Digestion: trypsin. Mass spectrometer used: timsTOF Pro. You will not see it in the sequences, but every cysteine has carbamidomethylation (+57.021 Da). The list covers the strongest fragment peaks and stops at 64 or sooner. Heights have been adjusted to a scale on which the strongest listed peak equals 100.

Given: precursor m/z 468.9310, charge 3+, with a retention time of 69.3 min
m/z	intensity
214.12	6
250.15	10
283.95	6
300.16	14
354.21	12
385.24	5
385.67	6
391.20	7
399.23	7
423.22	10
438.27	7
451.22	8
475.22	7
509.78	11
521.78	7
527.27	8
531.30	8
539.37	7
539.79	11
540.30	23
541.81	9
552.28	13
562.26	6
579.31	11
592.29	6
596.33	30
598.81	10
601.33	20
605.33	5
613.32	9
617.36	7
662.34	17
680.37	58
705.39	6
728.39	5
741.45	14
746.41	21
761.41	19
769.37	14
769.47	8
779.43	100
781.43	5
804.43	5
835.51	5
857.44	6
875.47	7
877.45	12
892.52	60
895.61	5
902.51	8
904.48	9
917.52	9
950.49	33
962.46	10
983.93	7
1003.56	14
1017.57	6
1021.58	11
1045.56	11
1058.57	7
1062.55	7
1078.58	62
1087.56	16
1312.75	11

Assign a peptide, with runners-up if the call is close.
NVIGEIVTRFEK (99%)

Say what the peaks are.
m/z 423.22: y(3)
m/z 579.31: y(4)
m/z 680.37: y(5)
m/z 779.43: y(6)
m/z 892.52: y(7)
m/z 1021.58: y(8)
m/z 1078.58: y(9)
m/z 539.79: y(9) 2+
m/z 596.33: y(10) 2+
m/z 214.12: b(2)
m/z 1003.56: y(8)-H2O
m/z 399.23: internal VIGE

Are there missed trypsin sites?
The enzyme failed to cut after R9, giving a count of 1.

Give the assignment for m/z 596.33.
Identity of m/z 596.33: y(10) 2+ - the last 10 residues (IGEIVTRFEK), charge 2+.